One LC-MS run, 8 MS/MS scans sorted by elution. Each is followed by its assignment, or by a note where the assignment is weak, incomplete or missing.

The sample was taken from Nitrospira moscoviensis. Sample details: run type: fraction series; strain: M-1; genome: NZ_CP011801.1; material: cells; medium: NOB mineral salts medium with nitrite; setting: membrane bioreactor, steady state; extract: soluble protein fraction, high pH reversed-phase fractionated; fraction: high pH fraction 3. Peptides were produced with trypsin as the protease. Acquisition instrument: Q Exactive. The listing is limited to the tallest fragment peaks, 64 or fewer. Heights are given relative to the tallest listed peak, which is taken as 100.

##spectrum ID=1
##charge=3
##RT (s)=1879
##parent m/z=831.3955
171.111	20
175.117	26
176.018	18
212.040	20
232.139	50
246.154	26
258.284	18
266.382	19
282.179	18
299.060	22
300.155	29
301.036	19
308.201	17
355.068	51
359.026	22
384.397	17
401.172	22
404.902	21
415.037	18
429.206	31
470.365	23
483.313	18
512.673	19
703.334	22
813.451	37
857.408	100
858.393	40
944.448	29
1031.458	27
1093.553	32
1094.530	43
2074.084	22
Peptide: TPTTKPAVSSVC(+57.02)ETSSPGPSSGEAR via the M+2 peak
Confidence: 90%
Modifications: carbamidomethylation on C12; Matched intensity: 35%; Bond coverage: 7 of 24
Peak labels: y1 175.117, y2 246.154, y7 703.334, y9 857.408, y9^2 429.206, y10 944.448, y11 1031.458, b3 300.155, a2 171.111

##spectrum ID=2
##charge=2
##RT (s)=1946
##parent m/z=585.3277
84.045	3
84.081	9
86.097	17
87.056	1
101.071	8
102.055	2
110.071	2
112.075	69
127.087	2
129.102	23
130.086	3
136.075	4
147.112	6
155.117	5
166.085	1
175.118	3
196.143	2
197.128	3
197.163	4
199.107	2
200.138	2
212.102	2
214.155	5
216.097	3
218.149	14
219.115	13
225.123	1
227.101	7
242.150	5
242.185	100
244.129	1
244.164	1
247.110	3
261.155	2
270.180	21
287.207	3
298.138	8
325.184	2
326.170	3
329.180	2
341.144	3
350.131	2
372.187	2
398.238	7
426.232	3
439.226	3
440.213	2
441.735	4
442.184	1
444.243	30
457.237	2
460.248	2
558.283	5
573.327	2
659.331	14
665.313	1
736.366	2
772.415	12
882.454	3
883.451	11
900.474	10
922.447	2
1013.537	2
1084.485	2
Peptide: K(+27.99)IQITNPEAK
Confidence: 90%
Modifications: formylation on K1; Matched intensity: 70%; Bond coverage: 7 of 9
Peak labels: y1 147.112, y2 218.149, y4 444.243, y5 558.283, y6 659.331, y7 772.415, y8 900.474, b2 270.180, b3 398.238, y1-NH3 130.086, y2-H2O 200.138, y3-H2O 329.180, y4-H2O 426.232, y8-NH3 883.451, y8-H2O^2 441.735, a1 129.102, a2 242.185, internal PE-CO 199.107, internal NP 212.102, internal IQ-CO 214.155, internal TN 216.097, internal PE 227.101, internal IQ 242.150, internal PEA 298.138, internal NPE 341.144, internal QITN 457.237, E-H2O immonium 84.045, K-NH3 immonium 84.081, L/I immonium 86.097, N immonium 87.056, Q immonium 101.071, E immonium 102.055

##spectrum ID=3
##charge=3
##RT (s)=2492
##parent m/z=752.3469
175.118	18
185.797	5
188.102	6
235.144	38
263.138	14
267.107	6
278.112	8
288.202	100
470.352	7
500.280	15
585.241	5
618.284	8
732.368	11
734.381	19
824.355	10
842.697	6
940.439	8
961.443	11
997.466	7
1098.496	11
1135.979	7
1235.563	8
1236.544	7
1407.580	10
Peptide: VYNTLQQGDHHNDTMPDLR via the M+1 peak
Confidence: 98%
Modifications: none; Matched intensity: 70%; Bond coverage: 8 of 18
Peak labels: y1 175.118, y2 288.202, y4 500.280, y6 732.368, y8 961.443, y9 1098.496, y10 1235.563, y10^2 618.284, b2 263.138, a2 235.144, internal YN 278.112

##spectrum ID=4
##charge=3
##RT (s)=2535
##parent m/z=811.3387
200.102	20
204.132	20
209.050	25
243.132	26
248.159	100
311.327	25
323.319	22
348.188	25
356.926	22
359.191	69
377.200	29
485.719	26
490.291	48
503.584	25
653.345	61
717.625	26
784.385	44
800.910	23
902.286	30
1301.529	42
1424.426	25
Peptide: KTTTTC(+57.02)NYC(+57.02)GDGC(+57.02)QMYLETK via the M+1 peak
Confidence: 90%
Modifications: carbamidomethylation on C6, carbamidomethylation on C9 and carbamidomethylation on C13; Matched intensity: 61%; Bond coverage: 7 of 19
Peak labels: y2 248.159, y3 377.200, y4 490.291, y5 653.345, y6 784.385, y11 1301.529, b8^2 485.719, y3-H2O 359.191, internal LE 243.132

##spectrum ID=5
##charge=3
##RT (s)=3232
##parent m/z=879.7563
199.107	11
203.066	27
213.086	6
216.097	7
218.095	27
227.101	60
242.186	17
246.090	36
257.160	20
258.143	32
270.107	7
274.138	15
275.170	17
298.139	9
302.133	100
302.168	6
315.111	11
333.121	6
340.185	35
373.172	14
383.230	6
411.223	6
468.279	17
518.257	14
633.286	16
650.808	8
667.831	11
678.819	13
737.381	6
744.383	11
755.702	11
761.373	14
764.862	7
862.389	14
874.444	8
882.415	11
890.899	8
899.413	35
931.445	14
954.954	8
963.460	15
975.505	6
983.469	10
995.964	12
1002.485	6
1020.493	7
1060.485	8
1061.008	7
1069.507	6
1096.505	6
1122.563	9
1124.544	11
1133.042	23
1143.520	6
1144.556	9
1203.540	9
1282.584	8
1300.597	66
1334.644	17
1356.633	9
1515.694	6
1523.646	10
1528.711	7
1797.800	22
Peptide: SDVAPEIKPGDTAPDFTLKDQDQK plus a sodium ion in place of a proton (+21.982 Da), site not determined
Confidence: 90%
Peak labels: y2 275.170, y4 518.257, y5 633.286, y6 761.373, y8 975.505, y9 1122.563, y11 1356.633, y11^2 678.819, y13 1528.711, y13^2 764.862, y16 1797.800, y16^2 899.413, y17^2 963.460, y20^2 1133.042, b2 203.066, b3 302.133, b4 373.172, b15 1515.694, b17^2 882.415, b21^2 1124.544, y2-H2O 257.160, y2-NH3 258.143, y16-NH3^2 890.899, y17-NH3^2 954.954, a3 274.138, internal PE-CO 199.107, internal PE 227.101, internal IK 242.186, internal PGD 270.107, internal APE 298.139, internal PEI 340.185, internal APEI 411.223, internal PEIK 468.279

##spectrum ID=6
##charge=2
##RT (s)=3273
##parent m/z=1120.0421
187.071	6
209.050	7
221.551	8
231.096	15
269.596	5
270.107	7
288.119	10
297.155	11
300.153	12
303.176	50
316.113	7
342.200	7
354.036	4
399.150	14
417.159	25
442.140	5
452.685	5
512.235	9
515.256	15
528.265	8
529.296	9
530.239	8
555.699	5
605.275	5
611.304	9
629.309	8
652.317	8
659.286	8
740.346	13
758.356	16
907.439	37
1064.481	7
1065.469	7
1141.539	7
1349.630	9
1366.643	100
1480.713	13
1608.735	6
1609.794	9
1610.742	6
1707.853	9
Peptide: TEGEIVEIPQAYPASHPDQR via the M+2 peak
Confidence: 99%
Modifications: none; Matched intensity: 80%; Bond coverage: 12 of 19
Peak labels: y2 303.176, y4 515.256, y5 652.317, y8 907.439, y10 1141.539, y12 1366.643, y15 1707.853, b2 231.096, b3 288.119, b4 417.159, b5 530.239, b6 629.309, b7 758.356, y12-NH3 1349.630, b3-H2O 270.107, b4-H2O 399.150, b5-H2O 512.235, b6-H2O 611.304, b7-H2O 740.346, b14-H2O 1480.713, internal EG 187.071, internal PQA 297.155, internal GEI 300.153, internal EGE 316.113, internal EIV 342.200

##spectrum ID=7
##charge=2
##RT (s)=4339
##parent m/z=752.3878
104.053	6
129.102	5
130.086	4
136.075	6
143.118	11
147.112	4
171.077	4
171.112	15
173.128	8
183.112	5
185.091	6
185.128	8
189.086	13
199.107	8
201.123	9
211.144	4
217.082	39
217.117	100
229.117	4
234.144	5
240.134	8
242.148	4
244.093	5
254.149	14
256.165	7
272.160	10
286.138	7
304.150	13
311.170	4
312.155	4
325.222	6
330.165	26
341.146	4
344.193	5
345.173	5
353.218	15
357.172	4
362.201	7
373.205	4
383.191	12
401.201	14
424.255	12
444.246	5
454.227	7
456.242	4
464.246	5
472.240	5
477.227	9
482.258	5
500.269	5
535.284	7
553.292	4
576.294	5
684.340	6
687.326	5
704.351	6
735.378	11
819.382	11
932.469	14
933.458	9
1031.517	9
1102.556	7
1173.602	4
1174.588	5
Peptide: SELAAVLDQVDQSK via the M+1 peak
Confidence: 99%
Modifications: none; Matched intensity: 68%; Bond coverage: 12 of 13
Peak labels: y1 147.112, y2 234.144, y3 362.201, y4 477.227, y5 576.294, y6 704.351, y7 819.382, y8 932.469, y9 1031.517, y10 1102.556, y11 1173.602, b2 217.082, b3 330.165, b4 401.201, b5 472.240, y1-H2O 129.102, y1-NH3 130.086, y2-NH3 217.117, y3-H2O 344.193, y3-NH3 345.173, y6-NH3 687.326, b3-H2O 312.155, b4-H2O 383.191, b5-H2O 454.227, b6-H2O 553.292, a2 189.086, a4 373.205, a5 444.246, internal AV-CO 143.118, internal AV 171.112, internal LA 185.128, internal LD-CO 201.123, internal LD 229.117, internal AAV 242.148, internal DQ 244.093, internal LAA 256.165, internal LDQ 357.172, internal VLDQ 456.242

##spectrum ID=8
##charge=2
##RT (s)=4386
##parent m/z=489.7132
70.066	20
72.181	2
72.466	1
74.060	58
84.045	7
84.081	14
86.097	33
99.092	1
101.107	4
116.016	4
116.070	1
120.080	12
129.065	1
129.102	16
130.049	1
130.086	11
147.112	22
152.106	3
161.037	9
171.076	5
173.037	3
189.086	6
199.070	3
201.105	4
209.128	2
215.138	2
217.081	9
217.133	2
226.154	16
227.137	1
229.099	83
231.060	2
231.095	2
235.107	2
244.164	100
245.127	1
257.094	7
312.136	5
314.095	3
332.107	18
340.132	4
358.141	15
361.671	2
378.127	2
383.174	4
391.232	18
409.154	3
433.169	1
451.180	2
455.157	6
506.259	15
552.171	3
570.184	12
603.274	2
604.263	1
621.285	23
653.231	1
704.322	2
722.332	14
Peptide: C(+39.99)LTDDFPK
Confidence: 75%
Not ruled out: none of these (25%)
Peak labels: y1 147.112, y2 244.164, y3 391.232, y4 506.259, y5 621.285, y6 722.332, y6^2 361.671, b2 257.094, b3 358.141, y1-H2O 129.102, y1-NH3 130.086, y2-H2O 226.154, y2-NH3 227.137, y5-H2O 603.274, y5-NH3 604.263, y6-H2O 704.322, b3-H2O 340.132, b4-H2O 455.157, b5-H2O 570.184, a1 116.016, a2 229.099, internal TD-CO 189.086, internal TD-H2O 199.070, internal LT 215.138, internal TD 217.081, internal FP-CO 217.133, internal DD 231.060, internal FP 245.127, internal TDD-H2O 314.095, internal TDD 332.107, internal DDF 378.127, P immonium 70.066, T immonium 74.060, K-NH3 immonium 84.081, L/I immonium 86.097, K immonium 101.107, F immonium 120.080